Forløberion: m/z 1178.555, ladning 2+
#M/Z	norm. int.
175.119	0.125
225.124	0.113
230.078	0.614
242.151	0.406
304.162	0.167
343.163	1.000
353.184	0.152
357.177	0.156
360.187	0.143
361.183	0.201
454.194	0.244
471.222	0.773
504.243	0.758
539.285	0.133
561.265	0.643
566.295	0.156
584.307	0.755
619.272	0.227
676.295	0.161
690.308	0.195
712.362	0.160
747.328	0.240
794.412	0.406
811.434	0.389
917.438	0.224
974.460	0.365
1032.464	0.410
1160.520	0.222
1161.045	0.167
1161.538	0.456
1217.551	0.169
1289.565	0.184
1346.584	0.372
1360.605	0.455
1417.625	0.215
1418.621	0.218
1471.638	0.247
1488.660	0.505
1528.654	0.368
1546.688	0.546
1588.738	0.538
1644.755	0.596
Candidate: NDLQLQVQAE[Carbamidomethyl]QDNLADAEER
P(correct): 60%
Measured neutral mass: 2355.095 Da
Assignments:
343.163	b3
471.222	b4
504.243	y4
584.307	b5
230.078	b2
1644.755	y14
1032.464	y9
242.151	int LQ
794.412	b7-NH3
811.434	b7
1346.584	y11
1528.654	y13-NH3
454.194	b4-NH3
619.272	y5
917.438	y8
1160.520	y10
1418.621	y12 iso1
1417.625	y12
690.308	y6
304.162	y2
712.362	b6
357.177	int DLQ
566.295	b5-H2O
175.119	y1

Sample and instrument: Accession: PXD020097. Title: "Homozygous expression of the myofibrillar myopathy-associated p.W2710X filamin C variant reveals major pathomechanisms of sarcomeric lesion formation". Sample origin: Mus musculus. Sample conditions: material: soleus muscle fiber sarcoplasm, laser-microdissected; extract: tryptic digest. Protein cleavage by trypsin. Instrument | Q Exactive.